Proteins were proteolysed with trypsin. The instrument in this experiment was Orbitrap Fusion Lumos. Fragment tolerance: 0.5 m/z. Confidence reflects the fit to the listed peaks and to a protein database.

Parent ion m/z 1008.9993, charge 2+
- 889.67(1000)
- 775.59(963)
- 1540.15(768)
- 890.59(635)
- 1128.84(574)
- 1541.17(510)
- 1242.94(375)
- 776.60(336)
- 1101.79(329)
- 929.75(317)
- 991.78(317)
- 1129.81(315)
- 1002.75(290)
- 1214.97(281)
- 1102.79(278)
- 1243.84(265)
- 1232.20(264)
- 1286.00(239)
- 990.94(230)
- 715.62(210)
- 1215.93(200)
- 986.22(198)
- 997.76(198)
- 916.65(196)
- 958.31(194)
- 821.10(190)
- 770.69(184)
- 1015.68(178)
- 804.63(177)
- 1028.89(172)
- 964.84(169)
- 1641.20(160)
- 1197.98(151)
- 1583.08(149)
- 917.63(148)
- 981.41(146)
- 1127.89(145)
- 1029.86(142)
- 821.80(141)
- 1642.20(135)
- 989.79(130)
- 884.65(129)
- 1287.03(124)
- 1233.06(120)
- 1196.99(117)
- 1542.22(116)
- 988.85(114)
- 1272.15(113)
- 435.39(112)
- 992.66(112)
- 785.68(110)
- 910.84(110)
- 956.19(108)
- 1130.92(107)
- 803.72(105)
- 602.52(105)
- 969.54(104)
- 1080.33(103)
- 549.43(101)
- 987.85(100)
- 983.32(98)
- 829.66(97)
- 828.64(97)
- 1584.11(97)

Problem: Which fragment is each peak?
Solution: 435.39 y3 +PYR, 549.43 y4 +N, 775.59 y6 +PE, 889.67 y7 +N, 1002.75 y8 +L, 1101.79 y9 +V, 1214.97 y10 +L, 1286.00 y11 +A, 916.65 b8, 1015.68 b9 +V, 1128.84 b10 +L, 1242.94 b11 +N, 1583.08 b14 +PEN, 997.76 b9-H2O, 776.60 y6 isotope, 890.59 y7 isotope, 917.63 b8 isotope, 1102.79 y9 isotope, 1129.81 b10 isotope, 1215.93 y10 isotope, 1243.84 b11 isotope, 1287.03 y11 isotope, 1584.11 b14 isotope

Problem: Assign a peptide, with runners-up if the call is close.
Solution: {"MDADLWALVLNPENPYR": "99%"}

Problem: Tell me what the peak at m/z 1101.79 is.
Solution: The ion observed at m/z 1101.79 is y9. It represents the last 9 residues (VLNPENPYR), charge 1+.